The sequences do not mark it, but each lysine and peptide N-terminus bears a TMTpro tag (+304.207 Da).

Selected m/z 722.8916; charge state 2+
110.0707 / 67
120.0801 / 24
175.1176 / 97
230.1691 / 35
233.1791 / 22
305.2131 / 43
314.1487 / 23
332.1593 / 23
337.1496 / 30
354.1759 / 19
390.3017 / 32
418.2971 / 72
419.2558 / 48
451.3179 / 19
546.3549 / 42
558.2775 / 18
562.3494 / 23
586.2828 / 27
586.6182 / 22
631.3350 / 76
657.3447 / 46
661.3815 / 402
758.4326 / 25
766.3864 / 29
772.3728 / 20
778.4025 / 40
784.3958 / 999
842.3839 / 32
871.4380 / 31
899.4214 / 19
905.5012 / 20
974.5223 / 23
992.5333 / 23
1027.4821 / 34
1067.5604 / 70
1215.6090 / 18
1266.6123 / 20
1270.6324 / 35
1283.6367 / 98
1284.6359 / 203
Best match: not identified

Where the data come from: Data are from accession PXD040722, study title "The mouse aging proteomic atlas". In terms of species, the sample is from Mus musculus. The sample: strain: C57BL/6J; genotype: wild type; mixed in run: ages 6, 15, 24 and 30 months. The proteins were cleaved with trypsin. Note that the instrument was Orbitrap Fusion Lumos.